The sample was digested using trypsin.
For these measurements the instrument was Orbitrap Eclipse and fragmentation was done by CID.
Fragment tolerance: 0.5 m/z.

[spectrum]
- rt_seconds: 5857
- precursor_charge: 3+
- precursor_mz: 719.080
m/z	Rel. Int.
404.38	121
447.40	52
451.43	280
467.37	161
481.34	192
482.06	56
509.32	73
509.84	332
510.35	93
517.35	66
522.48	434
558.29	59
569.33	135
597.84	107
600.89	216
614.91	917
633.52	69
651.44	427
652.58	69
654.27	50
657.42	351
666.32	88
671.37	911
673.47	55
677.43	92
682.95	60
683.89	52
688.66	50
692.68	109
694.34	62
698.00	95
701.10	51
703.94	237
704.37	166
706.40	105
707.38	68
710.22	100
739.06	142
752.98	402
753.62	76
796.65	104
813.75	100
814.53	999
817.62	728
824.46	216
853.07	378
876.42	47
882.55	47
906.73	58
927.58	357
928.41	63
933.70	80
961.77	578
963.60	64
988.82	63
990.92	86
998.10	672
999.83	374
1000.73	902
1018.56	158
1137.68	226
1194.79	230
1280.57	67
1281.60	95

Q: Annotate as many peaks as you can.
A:
451.43,y1 +K(tmtpro)
522.48,y2 +A
651.44,y3 +E
814.53,y4 +Y
927.58,y5 +L
1137.68,y7 +PL
569.33,y7^2
1194.79,y8 +G
597.84,y8^2
666.32,y9^2 +H
876.42,y12^2 +LC(cam)F
404.38,b1 +(tmtpro)-V
517.35,b2 +L
677.43,b3 +C(cam)
824.46,b4 +F
481.34,b5^2 +H
1018.56,b6 +G
509.84,b6^2
558.29,b7^2 +P
614.91,b8^2 +L
671.37,b9^2 +L
752.98,b10^2 +Y
817.62,b11^2 +E
853.07,b12^2 +A
633.52,y3-18
652.58,y3+i
928.41,y5+i

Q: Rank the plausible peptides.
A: (tmtpro)-VLC(cam)FHGPLLYEAK(tmtpro) (0.99)

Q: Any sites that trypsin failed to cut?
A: Zero missed sites.

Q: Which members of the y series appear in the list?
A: y1, y2, y3, y4, y5, y7, y8, y9 and y12.